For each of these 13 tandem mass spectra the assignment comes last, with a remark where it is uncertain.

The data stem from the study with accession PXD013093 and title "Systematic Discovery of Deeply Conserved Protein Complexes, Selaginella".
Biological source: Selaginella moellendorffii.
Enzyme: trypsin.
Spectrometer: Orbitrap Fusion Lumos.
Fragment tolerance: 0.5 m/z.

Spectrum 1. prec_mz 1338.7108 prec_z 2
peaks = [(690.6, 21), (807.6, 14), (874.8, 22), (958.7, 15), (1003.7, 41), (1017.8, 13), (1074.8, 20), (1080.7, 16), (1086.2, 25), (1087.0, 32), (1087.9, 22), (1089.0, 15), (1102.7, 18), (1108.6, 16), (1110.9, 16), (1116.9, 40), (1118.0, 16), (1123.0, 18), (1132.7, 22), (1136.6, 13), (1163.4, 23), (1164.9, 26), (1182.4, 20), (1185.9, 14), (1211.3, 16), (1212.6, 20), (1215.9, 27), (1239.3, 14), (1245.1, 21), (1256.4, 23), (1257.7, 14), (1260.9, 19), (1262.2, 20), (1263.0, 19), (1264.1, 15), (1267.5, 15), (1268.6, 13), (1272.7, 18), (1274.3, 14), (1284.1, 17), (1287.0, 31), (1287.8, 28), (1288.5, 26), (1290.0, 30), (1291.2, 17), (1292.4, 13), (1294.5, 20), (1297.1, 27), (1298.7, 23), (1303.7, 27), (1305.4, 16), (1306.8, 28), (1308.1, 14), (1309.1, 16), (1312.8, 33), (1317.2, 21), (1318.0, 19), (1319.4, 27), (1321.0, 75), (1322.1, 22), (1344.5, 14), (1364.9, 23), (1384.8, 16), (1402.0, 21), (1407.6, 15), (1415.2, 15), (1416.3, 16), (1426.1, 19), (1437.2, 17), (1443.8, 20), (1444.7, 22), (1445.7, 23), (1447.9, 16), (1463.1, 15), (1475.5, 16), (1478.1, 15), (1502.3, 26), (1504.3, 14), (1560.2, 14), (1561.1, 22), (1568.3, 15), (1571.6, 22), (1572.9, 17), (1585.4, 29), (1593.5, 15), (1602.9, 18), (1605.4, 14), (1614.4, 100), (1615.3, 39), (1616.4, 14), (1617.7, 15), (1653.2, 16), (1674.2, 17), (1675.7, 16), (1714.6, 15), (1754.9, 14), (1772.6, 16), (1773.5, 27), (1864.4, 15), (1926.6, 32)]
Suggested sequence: GIELIASENFTSQAVIEALGSALTNK (probable)
Cleavages seen: 7 of 25 | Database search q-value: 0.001
Matched peaks: 690.6 (y7); 874.8 (y9); 1003.7 (y10); 1074.8 (b10); 1116.9 (y11); 1118.0 (y11 13C); 1215.9 (y12); 1287.0 (y13); 1287.8 (y13 13C)

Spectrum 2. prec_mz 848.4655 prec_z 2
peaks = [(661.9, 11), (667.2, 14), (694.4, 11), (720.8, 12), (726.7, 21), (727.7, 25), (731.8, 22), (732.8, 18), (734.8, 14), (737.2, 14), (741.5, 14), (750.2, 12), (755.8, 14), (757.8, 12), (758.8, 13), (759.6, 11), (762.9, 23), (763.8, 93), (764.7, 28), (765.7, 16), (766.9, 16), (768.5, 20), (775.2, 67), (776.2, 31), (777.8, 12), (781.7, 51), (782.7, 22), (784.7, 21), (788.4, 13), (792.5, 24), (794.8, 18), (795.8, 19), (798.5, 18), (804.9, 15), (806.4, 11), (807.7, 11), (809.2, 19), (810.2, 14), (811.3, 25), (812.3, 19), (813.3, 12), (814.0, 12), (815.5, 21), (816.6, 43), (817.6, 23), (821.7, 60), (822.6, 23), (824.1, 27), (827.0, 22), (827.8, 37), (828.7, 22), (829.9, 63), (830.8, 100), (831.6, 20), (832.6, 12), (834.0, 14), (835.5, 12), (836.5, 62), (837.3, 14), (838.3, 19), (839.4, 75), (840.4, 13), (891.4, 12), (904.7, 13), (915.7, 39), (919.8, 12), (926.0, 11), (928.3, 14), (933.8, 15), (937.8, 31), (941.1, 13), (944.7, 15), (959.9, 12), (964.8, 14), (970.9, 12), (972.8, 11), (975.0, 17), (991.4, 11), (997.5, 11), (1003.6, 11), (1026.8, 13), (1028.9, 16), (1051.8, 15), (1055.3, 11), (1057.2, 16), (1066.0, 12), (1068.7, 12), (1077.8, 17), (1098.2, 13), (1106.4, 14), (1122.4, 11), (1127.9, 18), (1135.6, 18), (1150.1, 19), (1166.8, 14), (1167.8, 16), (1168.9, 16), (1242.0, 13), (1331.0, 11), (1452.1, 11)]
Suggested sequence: FPGSGTVLRPGFIYGK (probable)
Cleavages seen: 4 of 15 | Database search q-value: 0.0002
Matched peaks: 775.2 (y15++); 781.7 (y7); 782.7 (y7 13C); 839.4 (precursor-H2O++); 915.7 (b9); 937.8 (y8); 1051.8 (b11-H2O); 1452.1 (y14)

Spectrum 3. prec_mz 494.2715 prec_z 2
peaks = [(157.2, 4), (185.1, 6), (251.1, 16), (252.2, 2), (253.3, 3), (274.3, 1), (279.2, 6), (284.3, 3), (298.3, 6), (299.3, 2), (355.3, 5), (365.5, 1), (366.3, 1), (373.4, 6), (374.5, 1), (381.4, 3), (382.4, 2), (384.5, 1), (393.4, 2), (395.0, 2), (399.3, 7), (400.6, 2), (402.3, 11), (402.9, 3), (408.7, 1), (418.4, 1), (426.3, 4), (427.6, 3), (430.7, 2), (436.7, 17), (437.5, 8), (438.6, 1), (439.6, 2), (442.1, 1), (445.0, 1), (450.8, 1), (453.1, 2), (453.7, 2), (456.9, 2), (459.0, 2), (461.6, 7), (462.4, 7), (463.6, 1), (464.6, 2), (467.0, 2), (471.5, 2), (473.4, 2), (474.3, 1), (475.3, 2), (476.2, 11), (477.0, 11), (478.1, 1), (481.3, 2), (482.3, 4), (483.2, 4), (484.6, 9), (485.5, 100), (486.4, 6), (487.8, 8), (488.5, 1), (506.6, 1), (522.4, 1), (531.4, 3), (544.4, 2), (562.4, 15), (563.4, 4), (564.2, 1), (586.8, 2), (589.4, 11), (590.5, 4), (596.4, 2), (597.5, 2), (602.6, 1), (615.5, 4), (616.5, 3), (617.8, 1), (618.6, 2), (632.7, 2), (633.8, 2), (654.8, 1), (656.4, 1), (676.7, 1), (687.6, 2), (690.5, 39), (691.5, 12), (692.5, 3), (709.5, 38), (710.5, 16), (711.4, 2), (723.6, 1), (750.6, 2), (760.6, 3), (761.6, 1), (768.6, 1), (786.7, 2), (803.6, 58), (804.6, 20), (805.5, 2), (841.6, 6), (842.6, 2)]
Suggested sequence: ALLTTDPEK (confident)
Cleavages seen: 5 of 8 | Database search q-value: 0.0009
Matched peaks: 157.2 (a2); 298.3 (b3); 355.3 (y3-H2O); 373.4 (y3); 374.5 (y3 13C); 381.4 (b4-H2O); 399.3 (b4); 402.3 (y7++); 485.5 (precursor-H2O++); 589.4 (y5); 590.5 (y5 13C); 615.5 (b6); 690.5 (y6); 691.5 (y6 13C); 803.6 (y7); 804.6 (y7 13C); 841.6 (b8); 842.6 (b8 13C)

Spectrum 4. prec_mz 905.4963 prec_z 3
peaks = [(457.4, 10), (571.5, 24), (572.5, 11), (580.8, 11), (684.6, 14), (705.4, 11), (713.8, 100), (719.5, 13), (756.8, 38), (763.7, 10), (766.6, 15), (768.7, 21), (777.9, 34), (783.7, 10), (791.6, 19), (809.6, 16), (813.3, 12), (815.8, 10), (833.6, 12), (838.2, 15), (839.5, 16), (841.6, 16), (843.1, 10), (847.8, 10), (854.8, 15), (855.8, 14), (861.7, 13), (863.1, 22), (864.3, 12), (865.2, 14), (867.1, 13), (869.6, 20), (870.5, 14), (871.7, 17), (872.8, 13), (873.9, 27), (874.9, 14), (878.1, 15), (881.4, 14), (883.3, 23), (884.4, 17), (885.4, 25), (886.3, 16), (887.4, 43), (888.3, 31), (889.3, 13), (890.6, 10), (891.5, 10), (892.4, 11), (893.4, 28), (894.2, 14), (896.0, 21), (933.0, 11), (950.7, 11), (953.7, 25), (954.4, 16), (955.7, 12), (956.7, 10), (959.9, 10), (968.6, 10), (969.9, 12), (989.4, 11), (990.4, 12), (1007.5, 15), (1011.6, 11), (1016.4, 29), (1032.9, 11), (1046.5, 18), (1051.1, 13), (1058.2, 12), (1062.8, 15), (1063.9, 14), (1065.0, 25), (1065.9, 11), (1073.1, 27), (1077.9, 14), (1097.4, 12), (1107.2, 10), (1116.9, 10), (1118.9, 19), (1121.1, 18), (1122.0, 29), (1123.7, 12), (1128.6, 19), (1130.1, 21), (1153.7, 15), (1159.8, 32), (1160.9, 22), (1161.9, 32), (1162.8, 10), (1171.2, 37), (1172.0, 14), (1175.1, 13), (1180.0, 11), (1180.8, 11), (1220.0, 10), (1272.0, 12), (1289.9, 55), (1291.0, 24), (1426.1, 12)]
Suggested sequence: LGTPTPNQPGVVQPPIYTGILNPQGR (probable)
Cleavages seen: 11 of 25 | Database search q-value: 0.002
Matched peaks: 457.4 (y4); 571.5 (y5); 572.5 (y5 13C); 684.6 (y6); 713.8 (y13++); 777.9 (y14++); 791.6 (b8-H2O); 809.6 (b8); 854.8 (y8); 953.7 (y18++); 955.7 (y9); 959.9 (b19++); 1016.4 (b20++); 1062.8 (b11); 1073.1 (b21++); 1118.9 (y10); 1161.9 (b12); 1162.8 (b12 13C); 1289.9 (b13); 1291.0 (b13 13C)

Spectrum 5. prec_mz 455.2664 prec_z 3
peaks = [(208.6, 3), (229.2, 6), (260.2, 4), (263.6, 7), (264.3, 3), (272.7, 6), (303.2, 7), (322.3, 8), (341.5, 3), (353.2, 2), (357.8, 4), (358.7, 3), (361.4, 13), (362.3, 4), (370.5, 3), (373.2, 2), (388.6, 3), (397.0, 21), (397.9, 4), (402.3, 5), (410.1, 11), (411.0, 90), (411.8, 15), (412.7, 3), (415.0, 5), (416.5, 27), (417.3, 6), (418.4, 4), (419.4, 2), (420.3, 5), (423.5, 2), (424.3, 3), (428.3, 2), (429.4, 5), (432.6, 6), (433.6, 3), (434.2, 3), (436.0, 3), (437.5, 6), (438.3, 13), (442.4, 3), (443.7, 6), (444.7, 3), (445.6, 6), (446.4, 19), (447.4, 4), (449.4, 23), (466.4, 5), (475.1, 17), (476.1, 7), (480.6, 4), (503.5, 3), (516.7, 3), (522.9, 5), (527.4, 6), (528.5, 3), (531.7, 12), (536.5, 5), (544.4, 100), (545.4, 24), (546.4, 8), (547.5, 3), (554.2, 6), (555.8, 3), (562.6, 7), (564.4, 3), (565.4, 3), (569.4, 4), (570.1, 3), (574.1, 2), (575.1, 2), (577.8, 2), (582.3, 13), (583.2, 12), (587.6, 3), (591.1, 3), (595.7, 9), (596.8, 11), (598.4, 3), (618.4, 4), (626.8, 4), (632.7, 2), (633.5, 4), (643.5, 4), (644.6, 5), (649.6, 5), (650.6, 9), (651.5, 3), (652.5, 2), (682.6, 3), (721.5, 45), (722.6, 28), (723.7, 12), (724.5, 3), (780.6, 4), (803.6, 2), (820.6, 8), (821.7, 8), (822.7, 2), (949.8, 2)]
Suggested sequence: KFFLNAVQLQR (confident)
Cleavages seen: 8 of 10 | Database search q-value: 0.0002 | Species: Selaginella moellendorffii
Matched peaks: 303.2 (y2); 361.4 (b6++); 411.0 (b7++); 416.5 (y3); 417.3 (y3 13C); 423.5 (b3); 449.4 (precursor-H2O+++); 475.1 (b8++); 531.7 (b9++); 536.5 (b4); 544.4 (y4); 545.4 (y4 13C); 595.7 (b10++); 643.5 (y5); 650.6 (b5); 651.5 (b5 13C); 721.5 (b6); 820.6 (b7)

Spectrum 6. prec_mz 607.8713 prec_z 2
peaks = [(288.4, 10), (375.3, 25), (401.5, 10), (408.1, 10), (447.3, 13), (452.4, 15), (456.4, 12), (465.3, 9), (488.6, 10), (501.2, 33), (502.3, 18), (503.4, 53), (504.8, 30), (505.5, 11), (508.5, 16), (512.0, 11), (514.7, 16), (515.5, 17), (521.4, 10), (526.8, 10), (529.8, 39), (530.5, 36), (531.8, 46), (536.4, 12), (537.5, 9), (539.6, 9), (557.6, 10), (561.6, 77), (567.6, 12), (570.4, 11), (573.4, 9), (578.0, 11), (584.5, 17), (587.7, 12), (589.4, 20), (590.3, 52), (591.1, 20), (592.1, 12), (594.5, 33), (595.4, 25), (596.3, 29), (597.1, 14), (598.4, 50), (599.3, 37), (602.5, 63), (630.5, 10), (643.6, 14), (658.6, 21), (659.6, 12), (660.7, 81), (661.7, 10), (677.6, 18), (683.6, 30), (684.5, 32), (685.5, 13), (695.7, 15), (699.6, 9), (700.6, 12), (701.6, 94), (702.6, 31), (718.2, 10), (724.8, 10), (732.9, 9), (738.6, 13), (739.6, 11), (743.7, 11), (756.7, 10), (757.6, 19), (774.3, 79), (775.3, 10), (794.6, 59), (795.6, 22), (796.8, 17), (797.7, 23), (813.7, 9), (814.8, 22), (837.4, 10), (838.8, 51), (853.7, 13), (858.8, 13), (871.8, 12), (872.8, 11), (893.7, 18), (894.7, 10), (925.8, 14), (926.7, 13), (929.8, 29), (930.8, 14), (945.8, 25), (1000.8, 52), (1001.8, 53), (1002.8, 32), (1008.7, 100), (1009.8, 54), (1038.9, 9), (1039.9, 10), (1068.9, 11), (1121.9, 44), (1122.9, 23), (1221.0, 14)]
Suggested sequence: GVLSTVEGVLLK (likely)
Matched peaks: 658.6 (y6); 659.6 (y6 13C); 757.6 (y7)

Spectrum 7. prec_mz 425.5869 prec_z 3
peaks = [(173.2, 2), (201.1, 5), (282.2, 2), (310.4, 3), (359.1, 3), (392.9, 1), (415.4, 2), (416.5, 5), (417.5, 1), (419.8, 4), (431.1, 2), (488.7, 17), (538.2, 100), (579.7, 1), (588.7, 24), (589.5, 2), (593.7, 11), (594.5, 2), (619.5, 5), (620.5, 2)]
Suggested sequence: VTVDLKPFSIR (confident)
Cleavages seen: 5 of 10 | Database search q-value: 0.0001
Matched peaks: 173.2 (a2); 201.1 (b2); 310.4 (y5++); 359.1 (y9+++); 415.4 (b4); 419.8 (precursor-H2O+++); 488.7 (y8++); 538.2 (y9++); 588.7 (y10++); 619.5 (y5); 620.5 (y5 13C)

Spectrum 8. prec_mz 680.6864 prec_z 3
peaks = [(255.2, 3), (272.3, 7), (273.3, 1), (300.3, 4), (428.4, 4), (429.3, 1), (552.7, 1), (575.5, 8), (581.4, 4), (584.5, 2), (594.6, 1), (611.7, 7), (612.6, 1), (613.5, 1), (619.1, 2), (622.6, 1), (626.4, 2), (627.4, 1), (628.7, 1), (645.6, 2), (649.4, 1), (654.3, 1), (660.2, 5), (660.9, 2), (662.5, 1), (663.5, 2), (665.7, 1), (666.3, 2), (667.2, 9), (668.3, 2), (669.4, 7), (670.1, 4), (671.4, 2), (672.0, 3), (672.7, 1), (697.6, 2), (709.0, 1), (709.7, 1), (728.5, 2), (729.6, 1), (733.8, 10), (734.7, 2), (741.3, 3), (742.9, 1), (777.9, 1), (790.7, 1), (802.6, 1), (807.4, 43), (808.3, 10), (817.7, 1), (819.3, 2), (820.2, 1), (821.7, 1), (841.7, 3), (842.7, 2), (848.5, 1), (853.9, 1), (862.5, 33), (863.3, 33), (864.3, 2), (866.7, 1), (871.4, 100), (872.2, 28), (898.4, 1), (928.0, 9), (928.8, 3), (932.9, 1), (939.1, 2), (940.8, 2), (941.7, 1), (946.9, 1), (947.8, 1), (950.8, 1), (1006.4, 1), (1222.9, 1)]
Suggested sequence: WIQFDEPALVLDLESHK (confident)
Cleavages seen: 6 of 16 | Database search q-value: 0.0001
Matched peaks: 272.3 (a2); 300.3 (b2); 428.4 (b3); 429.3 (b3 13C); 575.5 (b4); 581.4 (y15+++); 611.7 (y11++); 619.1 (y16+++); 667.2 (y12-H2O++); 733.8 (y13++); 807.4 (y14++); 819.3 (b6); 820.2 (b6 13C); 841.7 (y7); 842.7 (y7 13C); 871.4 (y15++); 928.0 (y16++)

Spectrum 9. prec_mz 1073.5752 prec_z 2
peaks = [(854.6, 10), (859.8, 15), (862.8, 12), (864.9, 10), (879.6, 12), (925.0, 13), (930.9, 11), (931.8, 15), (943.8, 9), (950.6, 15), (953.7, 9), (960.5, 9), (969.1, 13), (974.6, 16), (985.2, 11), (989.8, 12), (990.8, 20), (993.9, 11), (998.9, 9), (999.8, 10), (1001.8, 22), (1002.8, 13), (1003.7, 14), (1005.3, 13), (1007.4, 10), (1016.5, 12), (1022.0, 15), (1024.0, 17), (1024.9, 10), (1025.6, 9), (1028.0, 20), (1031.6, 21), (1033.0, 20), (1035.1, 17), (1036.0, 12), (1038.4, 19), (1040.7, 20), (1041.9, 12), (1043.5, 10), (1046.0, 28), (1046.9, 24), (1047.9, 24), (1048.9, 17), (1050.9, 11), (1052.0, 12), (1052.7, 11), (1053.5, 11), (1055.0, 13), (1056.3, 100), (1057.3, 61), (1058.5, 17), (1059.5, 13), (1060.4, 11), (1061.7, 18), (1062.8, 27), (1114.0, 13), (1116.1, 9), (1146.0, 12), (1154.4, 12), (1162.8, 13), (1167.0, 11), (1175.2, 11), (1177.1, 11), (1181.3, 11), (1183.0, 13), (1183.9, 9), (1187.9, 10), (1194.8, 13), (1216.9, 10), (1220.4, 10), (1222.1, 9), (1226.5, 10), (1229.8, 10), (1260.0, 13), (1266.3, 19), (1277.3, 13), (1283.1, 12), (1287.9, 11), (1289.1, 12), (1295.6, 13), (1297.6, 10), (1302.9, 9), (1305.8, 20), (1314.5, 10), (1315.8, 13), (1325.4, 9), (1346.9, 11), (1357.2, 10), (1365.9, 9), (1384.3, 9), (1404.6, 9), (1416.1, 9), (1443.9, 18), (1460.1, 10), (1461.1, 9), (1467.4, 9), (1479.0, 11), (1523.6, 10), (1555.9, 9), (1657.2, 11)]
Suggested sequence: YGGLVTIQEIAAANGVVDLDK (probable)
Cleavages seen: 1 of 20 | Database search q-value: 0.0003 | Species: Selaginella moellendorffii
Matched peaks: 1555.9 (y15)

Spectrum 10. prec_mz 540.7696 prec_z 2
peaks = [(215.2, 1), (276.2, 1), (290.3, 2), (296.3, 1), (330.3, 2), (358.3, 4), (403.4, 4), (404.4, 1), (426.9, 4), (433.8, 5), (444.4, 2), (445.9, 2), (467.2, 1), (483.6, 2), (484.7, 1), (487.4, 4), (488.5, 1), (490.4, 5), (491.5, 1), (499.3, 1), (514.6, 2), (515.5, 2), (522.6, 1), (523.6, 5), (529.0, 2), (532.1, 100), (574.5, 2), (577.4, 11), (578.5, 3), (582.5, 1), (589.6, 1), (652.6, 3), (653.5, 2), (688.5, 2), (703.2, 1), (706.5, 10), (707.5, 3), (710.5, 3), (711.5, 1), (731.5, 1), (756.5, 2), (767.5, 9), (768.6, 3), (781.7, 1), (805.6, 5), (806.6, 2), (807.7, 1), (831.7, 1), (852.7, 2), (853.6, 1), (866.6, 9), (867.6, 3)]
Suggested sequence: QFVESSIDR (confident)
Cleavages seen: 5 of 8 | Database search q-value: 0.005
Matched peaks: 358.3 (b3-NH3); 403.4 (y3); 404.4 (y3 13C); 487.4 (b4-NH3); 488.5 (b4-NH3 13C); 490.4 (y4); 491.5 (y4 13C); 532.1 (precursor-H2O++); 574.5 (b5-NH3); 577.4 (y5); 578.5 (y5 13C); 706.5 (y6); 707.5 (y6 13C); 805.6 (y7); 806.6 (y7 13C)

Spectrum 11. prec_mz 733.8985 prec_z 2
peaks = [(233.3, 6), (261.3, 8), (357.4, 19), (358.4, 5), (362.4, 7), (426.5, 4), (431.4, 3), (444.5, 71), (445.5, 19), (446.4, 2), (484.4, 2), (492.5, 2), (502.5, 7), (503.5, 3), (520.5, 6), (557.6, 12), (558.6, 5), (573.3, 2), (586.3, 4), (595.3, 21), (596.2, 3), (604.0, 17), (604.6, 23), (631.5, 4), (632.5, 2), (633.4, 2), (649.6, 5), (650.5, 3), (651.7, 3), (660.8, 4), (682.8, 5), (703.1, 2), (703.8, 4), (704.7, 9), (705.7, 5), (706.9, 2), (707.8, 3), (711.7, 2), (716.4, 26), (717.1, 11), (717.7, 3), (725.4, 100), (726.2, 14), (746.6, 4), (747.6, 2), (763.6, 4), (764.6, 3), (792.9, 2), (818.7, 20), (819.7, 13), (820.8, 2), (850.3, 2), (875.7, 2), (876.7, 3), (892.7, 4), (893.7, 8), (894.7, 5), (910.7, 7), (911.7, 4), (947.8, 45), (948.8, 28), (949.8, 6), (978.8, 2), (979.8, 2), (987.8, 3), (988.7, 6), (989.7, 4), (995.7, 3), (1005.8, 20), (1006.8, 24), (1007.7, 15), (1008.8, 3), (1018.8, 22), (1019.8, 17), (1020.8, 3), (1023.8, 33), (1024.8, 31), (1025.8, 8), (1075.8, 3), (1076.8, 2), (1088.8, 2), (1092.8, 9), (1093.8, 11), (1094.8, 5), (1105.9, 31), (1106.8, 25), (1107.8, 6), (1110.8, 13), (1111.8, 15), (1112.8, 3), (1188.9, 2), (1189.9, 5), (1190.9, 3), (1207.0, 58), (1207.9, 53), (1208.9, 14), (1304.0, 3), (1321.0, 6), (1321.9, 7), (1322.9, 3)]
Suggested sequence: FLTSAENFISPLK (confident)
Cleavages seen: 10 of 12 | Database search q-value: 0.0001
Matched peaks: 261.3 (b2); 357.4 (y3); 358.4 (y3 13C); 362.4 (b3); 426.5 (y4-H2O); 431.4 (b4-H2O); 444.5 (y4); 445.5 (y4 13C); 492.5 (a5); 502.5 (b5-H2O); 503.5 (b5-H2O 13C); 520.5 (b5); 557.6 (y5); 558.6 (y5 13C); 604.0 (y11++); 631.5 (b6-H2O); 632.5 (b6-H2O 13C); 649.6 (b6); 704.7 (y6); 705.7 (y6 13C); 746.6 (b7-NH3); 747.6 (b7-NH3 13C); 763.6 (b7); 818.7 (y7); 819.7 (y7 13C); 892.7 (b8-H2O); 893.7 (b8-NH3); 894.7 (b8-NH3 13C); 910.7 (b8); 911.7 (b8 13C); 947.8 (y8); 948.8 (y8 13C); 995.7 (a9); 1005.8 (b9-H2O); 1006.8 (b9-NH3); 1007.7 (b9-NH3 13C); 1018.8 (y9); 1019.8 (y9 13C); 1023.8 (b9); 1088.8 (y10-NH3); 1092.8 (b10-H2O); 1093.8 (b10-NH3); 1094.8 (b10-NH3 13C); 1105.9 (y10); 1106.8 (y10 13C); 1110.8 (b10); 1188.9 (y11-H2O); 1207.0 (y11); 1304.0 (b12-NH3); 1321.0 (b12)

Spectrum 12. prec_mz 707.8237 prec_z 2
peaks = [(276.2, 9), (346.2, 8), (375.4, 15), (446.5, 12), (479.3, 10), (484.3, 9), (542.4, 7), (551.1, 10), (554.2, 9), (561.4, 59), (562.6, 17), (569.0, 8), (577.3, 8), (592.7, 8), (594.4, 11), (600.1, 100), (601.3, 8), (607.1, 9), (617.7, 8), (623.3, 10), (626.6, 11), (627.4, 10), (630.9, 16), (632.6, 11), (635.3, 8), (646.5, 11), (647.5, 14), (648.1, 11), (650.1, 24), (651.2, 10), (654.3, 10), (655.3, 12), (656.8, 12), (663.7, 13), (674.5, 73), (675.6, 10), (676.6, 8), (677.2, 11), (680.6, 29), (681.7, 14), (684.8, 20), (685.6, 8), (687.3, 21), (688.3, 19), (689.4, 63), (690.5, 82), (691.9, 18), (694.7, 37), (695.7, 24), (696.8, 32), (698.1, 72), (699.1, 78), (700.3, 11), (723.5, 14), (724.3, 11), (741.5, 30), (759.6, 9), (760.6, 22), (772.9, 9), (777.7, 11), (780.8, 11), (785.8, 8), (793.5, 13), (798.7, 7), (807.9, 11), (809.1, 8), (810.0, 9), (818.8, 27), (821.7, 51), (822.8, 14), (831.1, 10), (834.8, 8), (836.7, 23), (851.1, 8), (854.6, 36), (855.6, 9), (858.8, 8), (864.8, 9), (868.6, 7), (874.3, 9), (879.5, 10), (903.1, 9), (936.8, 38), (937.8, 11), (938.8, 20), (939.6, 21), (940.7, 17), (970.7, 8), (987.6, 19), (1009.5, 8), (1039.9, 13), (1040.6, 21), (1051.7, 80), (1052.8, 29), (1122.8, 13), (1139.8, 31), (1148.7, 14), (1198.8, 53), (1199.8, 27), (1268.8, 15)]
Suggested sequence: DTFDDFLDAVEK (confident)
Cleavages seen: 10 of 11 | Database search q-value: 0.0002
Matched peaks: 375.4 (y3); 446.5 (y4); 479.3 (b4); 561.4 (y5); 562.6 (y5 13C); 594.4 (b5); 600.1 (y10++); 674.5 (y6); 675.6 (y6 13C); 699.1 (precursor-H2O++); 723.5 (b6-H2O); 741.5 (b6); 821.7 (y7); 822.8 (y7 13C); 854.6 (b7); 855.6 (b7 13C); 936.8 (y8); 937.8 (y8 13C); 1040.6 (b9); 1051.7 (y9); 1052.8 (y9 13C); 1139.8 (b10); 1198.8 (y10); 1199.8 (y10 13C); 1268.8 (b11)

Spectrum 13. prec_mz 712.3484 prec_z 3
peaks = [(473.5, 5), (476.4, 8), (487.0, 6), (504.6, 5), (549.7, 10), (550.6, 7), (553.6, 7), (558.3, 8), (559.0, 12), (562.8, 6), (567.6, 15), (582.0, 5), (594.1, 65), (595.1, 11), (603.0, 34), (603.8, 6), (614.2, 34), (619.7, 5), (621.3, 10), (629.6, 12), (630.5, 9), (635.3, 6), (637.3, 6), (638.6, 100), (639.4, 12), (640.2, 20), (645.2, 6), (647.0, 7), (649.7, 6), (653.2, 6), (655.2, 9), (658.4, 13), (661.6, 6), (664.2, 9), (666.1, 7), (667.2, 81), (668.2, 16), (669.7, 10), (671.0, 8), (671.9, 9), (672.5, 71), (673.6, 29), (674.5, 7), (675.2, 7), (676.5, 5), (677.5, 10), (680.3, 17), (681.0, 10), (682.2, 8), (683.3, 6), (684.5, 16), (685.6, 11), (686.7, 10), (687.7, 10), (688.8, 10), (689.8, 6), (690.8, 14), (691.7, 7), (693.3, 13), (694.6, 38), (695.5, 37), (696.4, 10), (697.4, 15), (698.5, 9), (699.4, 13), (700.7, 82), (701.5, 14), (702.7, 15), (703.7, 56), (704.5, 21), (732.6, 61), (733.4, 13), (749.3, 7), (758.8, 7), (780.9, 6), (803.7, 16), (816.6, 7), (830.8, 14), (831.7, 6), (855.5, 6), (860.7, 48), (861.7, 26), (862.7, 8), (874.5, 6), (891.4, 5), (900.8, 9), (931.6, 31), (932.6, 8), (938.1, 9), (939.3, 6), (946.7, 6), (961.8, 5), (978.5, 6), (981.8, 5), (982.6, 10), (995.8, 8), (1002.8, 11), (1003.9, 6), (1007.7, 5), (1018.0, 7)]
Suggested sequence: DVAGHGTHVASTAAGMPVSGANK (confident)
Cleavages seen: 8 of 22 | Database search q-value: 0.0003
Matched peaks: 476.4 (y5); 567.6 (b12++); 594.1 (b13-H2O++); 603.0 (b13++); 638.6 (b7 or b14++); 667.2 (b15++); 672.5 (y7); 673.6 (y7 13C); 681.0 (y15++); 732.6 (b16++); 803.7 (y8); 830.8 (b18++); 860.7 (y9); 861.7 (y9 13C); 931.6 (y10); 932.6 (y10 13C); 938.1 (b21++); 1002.8 (y11); 1003.9 (y11 13C)